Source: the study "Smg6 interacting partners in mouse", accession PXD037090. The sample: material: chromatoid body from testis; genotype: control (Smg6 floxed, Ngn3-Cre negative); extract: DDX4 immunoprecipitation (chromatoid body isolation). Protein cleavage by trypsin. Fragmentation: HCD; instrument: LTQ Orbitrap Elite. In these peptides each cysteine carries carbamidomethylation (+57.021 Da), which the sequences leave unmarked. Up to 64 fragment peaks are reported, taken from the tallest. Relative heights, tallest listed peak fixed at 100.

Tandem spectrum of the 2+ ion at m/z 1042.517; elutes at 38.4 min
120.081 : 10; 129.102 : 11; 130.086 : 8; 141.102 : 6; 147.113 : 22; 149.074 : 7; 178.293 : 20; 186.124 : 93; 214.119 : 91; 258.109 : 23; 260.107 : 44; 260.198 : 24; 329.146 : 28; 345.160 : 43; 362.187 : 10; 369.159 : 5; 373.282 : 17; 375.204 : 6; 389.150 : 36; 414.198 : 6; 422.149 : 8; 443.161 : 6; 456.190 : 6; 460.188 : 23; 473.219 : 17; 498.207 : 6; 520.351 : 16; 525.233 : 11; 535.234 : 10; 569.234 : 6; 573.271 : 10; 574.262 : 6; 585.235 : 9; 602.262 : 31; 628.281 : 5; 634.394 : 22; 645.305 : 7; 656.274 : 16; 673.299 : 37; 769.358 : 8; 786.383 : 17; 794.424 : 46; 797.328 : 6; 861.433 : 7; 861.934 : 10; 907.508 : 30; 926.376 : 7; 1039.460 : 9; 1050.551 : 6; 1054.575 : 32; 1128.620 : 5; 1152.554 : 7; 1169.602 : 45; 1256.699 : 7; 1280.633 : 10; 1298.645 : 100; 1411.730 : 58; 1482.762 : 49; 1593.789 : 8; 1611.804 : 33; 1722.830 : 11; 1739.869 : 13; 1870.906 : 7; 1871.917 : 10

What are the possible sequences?
NVMQEAIEDFLCNFLIK (prob. 99%)

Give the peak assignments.
* 120.081 = imm. F
* 129.102 = y1-18
* 130.086 = y1-17
* 147.113 = y1
* 186.124 = a2
* 214.119 = b2
* 258.109 = internal QE
* 260.107 = internal MQ
* 260.198 = y2
* 329.146 = internal QEA
* 345.160 = b3
* 373.282 = y3
* 375.204 = internal NFL
* 389.150 = internal MQE
* 422.149 = internal CNF
* 456.190 = b4-17
* 460.188 = internal MQEA
* 473.219 = b4
* 520.351 = y4
* 535.234 = internal FLCN
* 585.235 = b5-17
* 602.262 = b5
* 634.394 = y5
* 645.305 = a6
* 656.274 = b6-17
* 673.299 = b6
* 769.358 = b7-17
* 786.383 = b7
* 794.424 = y6
* 861.433 = y14-18^2+
* 861.934 = y14-18^2+ isotope
* 907.508 = y7
* 1054.575 = y8
* 1169.602 = y9
* 1280.633 = y10-18
* 1298.645 = y10
* 1411.730 = y11
* 1482.762 = y12
* 1593.789 = y13-18
* 1611.804 = y13
* 1722.830 = y14-17
* 1739.869 = y14
* 1870.906 = y15
* 1871.917 = y15 isotope

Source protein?
Sperm-associated antigen 16 protein (Spag16, Q8K450), residues 97 to 113.